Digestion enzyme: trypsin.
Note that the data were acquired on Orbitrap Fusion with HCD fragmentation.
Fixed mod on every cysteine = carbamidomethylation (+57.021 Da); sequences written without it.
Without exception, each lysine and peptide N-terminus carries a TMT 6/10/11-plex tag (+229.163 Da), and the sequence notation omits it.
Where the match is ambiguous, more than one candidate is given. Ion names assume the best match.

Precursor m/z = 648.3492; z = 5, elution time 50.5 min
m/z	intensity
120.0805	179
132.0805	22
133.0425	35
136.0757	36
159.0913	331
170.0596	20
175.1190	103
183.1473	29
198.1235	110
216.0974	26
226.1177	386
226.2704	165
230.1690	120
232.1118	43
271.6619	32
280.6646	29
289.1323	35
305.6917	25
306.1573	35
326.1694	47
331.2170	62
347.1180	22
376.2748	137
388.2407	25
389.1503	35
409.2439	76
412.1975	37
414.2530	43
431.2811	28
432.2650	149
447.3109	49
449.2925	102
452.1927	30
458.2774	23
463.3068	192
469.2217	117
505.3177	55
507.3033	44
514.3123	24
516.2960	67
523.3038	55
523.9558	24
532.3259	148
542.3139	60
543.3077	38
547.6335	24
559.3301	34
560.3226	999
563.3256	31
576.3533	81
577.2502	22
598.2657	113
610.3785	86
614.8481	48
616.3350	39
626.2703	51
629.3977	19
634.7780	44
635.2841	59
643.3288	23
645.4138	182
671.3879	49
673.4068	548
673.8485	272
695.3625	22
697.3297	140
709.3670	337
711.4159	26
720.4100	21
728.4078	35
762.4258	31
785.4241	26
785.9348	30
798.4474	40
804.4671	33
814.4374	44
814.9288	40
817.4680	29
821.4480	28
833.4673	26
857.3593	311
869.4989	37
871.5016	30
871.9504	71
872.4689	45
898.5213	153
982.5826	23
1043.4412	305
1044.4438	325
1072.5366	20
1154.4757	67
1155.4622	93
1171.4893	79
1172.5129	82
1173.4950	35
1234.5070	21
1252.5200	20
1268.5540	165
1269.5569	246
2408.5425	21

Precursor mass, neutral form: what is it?
Applying (m/z − 1.00728) × 5 yields 3236.710 Da.

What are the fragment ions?
y1 +K	376.2748
y2 +S	463.3068
y3 +F	610.3785
y3²⁺	305.6917
y4 +T	711.4159
y5 +S	798.4474
y6 +A	869.4989
y7 +L	982.5826
b5²⁺	523.3038
b7²⁺ +GE	616.3350
b8²⁺ +D	673.8485
b9²⁺ +A	709.3670
b11²⁺ +PL	814.4374
b12²⁺ +D	871.9504
b6-NH3²⁺	543.3077
imm(F)	120.0805
intact tag	230.1690

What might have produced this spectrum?
SQENKGEDAPLDQGSGAILASTFSK
Confidence in the match: confident, 99%
Close rivals: none found

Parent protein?
tRNA (guanine-N(7)-)-methyltransferase non-catalytic subunit WDR4 (WDR4, P57081), residues 47 to 71.

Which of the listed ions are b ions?
b5, b7, b8, b9, b11 and b12.

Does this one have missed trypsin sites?
1, after K5.

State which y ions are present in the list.
y1, y2, y3, y4, y5, y6 and y7.